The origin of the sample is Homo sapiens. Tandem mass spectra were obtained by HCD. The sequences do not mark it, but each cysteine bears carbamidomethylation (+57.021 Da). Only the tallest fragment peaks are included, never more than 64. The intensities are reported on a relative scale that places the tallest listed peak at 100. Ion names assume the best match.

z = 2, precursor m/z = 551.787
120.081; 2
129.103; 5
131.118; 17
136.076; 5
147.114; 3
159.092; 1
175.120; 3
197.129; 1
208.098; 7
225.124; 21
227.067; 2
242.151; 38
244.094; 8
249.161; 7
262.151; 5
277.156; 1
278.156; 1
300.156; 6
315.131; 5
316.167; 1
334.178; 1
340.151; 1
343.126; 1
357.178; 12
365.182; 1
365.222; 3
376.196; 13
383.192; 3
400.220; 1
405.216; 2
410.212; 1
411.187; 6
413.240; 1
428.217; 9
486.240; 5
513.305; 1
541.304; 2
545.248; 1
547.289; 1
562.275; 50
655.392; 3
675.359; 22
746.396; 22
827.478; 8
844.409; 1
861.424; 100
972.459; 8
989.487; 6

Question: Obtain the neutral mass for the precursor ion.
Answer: From (m/z − 1.00728) × 2 we get 1101.559 Da.

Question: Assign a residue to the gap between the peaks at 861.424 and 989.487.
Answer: gap=128.063; residue=glutamine (Q); residue mass=128.059

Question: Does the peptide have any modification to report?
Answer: The answer is no.

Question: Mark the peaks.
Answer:
m/z 175.120: y(1) +R
m/z 262.151: y(2) +S
m/z 376.196: y(3) +N
m/z 562.275: y(4) +W
m/z 675.359: y(5) +I
m/z 746.396: y(6) +A
m/z 861.424: y(7) +D
m/z 989.487: y(8) +Q
m/z 242.151: b(2) +IQ
m/z 357.178: b(3) +D
m/z 428.217: b(4) +A
m/z 541.304: b(5) +I
m/z 545.248: y(4)-NH3
m/z 972.459: y(8)-NH3
m/z 486.240: y(8)-H2O 2+
m/z 225.124: b(2)-NH3
m/z 340.151: b(3)-NH3
m/z 411.187: b(4)-NH3
m/z 400.220: a(4)
m/z 513.305: a(5)
m/z 244.094: internal-QD
m/z 300.156: internal-DAI
m/z 315.131: internal-QDA
m/z 159.092: Imm-W

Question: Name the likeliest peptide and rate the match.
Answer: {"IQDAIWNSR": "99%"}

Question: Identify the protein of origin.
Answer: Toll-like receptor 5 (TLR5, O60602), residues 744 to 752.